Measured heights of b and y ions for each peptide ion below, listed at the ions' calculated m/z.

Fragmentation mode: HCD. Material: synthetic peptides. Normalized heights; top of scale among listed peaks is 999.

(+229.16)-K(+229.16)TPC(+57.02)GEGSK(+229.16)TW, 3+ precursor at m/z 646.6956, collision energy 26
344.742 500 b2²⁺
473.283 250 b4²⁺
566.315 999 b6²⁺
625.805 250 y9²⁺
807.456 500 y5
1250.604 500 y9

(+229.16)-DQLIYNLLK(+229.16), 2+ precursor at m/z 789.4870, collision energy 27
345.197 619 b1
376.276 999 y1
473.256 370 b2
489.360 440 y2
586.340 599 b3
602.444 220 y3
699.424 909 b4
716.487 370 y4
862.487 260 b5
879.550 679 y5
976.530 150 b6
992.634 280 y6
1089.614 210 b7
1105.718 120 y7
1202.698 270 b8
1233.777 200 y8

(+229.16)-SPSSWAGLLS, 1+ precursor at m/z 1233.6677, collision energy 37
317.202 729 b1
414.255 20 b2
501.287 270 b3
588.319 769 b4
774.398 569 b5
845.435 519 b6
902.457 999 b7
917.473 20 y9
1015.541 390 b8
1128.625 100 b9

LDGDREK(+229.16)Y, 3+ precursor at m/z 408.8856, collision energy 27
182.081 50 y1
229.118 30 b2
412.745 50 y4²⁺
498.769 629 y6²⁺
522.288 20 b7²⁺
539.339 10 y2
556.283 999 y7²⁺

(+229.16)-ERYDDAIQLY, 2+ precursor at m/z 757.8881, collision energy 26
182.081 40 y1
295.165 70 y2
423.224 30 y3
454.719 130 b5²⁺
490.238 50 b6²⁺
515.314 40 b2
546.780 110 b7²⁺
610.809 999 b8²⁺
667.351 629 b9²⁺
793.404 50 b4
908.431 80 b5
979.468 60 b6
1092.552 200 b7
1220.611 190 b8
1333.695 20 b9

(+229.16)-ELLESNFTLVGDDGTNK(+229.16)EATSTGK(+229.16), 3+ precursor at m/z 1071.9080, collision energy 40
359.213 999 b1
376.276 380 y1
433.297 210 y2
472.297 869 b2
534.345 130 y3
585.381 559 b3
621.377 200 y4
640.385 30 y8²⁺
697.406 40 y9²⁺
714.424 549 b4
722.425 180 y5
747.930 20 y10²⁺
776.441 220 y11²⁺
793.462 220 y6
801.456 250 b5
833.954 80 y12²⁺
891.468 20 y13²⁺
915.498 400 b6
919.978 60 y14²⁺
922.504 130 y7
969.513 30 y15²⁺
1062.567 170 b7
1163.615 200 b8
1276.699 70 b9
1279.762 30 y8
1375.767 60 b10
1551.874 60 y11
1820.911 20 b15
1838.950 40 y14

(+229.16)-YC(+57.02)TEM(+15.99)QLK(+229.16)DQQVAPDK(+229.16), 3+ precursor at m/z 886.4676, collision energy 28
376.276 879 y1
393.234 180 b1
553.264 80 b2
588.355 879 y3
654.312 60 b3
659.393 699 y4
743.935 170 y9²⁺
758.461 240 y5
764.899 240 b8²⁺
783.354 160 b4
800.477 100 y10²⁺
822.412 999 b9²⁺
864.506 150 y11²⁺
938.024 140 y12²⁺
950.471 390 b11²⁺
1000.005 509 b12²⁺
1014.578 300 y7
1035.524 559 b13²⁺
1129.605 80 y8
1133.085 70 y15²⁺
1141.563 300 b15²⁺
1171.532 40 b7

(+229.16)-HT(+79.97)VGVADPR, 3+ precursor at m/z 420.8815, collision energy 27
175.119 60 y1
272.172 999 y2
274.625 40 b2²⁺
324.159 20 b3²⁺
352.670 110 b4²⁺
402.204 80 b5²⁺
437.723 30 b6²⁺
458.236 60 y4
495.236 110 b7²⁺
548.243 10 b2
557.304 10 y5
614.326 90 y6
704.333 40 b4

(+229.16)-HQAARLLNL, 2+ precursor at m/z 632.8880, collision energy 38
132.102 60 y1
246.145 260 y2
319.185 120 b4²⁺
359.229 40 y3
367.229 999 b1
397.235 739 b5²⁺
453.777 280 b6²⁺
495.288 480 b2
510.319 400 b7²⁺
566.325 280 b3
567.341 639 b8²⁺
628.414 100 y5
637.362 300 b4
699.451 120 y6
770.488 460 y7
898.547 919 y8
1019.631 40 b7

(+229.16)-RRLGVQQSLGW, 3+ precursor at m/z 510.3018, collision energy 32
205.097 300 y1
262.119 360 y2
470.306 60 b6²⁺
534.335 150 b7²⁺
577.851 579 b8²⁺
634.393 490 b9²⁺
662.904 999 b10²⁺